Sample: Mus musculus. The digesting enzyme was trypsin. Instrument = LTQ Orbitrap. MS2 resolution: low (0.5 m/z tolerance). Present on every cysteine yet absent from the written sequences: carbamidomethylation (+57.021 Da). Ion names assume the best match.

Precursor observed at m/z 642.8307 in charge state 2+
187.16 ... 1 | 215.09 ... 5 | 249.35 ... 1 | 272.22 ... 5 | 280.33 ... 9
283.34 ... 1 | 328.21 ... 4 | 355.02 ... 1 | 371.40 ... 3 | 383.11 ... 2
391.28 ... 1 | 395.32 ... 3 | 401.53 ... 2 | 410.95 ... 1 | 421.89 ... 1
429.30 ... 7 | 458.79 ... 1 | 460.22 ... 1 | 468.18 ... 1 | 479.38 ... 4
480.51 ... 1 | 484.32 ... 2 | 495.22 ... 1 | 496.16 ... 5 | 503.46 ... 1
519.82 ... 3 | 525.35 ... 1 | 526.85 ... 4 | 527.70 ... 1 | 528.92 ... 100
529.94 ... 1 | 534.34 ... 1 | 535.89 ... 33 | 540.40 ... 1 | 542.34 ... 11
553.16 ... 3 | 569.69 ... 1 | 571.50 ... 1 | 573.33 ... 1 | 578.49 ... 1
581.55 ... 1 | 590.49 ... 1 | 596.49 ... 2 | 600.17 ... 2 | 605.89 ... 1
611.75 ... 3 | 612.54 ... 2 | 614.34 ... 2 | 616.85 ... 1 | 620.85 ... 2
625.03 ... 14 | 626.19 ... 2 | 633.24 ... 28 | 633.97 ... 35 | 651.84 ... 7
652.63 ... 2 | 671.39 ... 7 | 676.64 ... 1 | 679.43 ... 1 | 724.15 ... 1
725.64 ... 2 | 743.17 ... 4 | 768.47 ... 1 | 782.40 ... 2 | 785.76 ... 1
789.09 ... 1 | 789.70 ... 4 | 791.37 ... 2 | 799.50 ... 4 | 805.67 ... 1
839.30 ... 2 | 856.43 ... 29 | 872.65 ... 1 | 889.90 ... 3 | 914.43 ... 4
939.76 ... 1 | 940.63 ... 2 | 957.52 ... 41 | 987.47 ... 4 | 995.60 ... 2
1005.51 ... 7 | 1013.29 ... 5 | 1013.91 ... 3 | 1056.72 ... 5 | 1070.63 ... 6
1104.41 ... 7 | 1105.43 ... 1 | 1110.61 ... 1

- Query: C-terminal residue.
  Arginine, R.

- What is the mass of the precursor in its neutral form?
  The m/z less the proton mass (1.00728), all multiplied by 2, is 1283.647 Da.

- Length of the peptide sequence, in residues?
  It has 11 residues.

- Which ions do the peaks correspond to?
  280.33	y2
395.32	y3
542.34	y4
671.39	y5
799.50	y6
856.43	y7
957.52	y8
479.38	y8++
1070.63	y9
535.89	y9++
215.09	b2
328.21	b3
429.30	b4
1005.51	b9
1104.41	b10
596.49	b6-H2O
987.47	b9-H2O
633.97	precursor-H2O++
1105.43	b10 iso1

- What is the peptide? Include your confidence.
  DVLTGQEFDVR[Label:13C(6)], probability 0.99

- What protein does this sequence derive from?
  Glycerol-3-phosphate dehydrogenase, mitochondrial (Gpd2, Q64521), residues 272 to 282.

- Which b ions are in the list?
  b2, b3, b4, b9 and b10.

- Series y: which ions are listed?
  y2, y3, y4, y5, y6, y7, y8 and y9.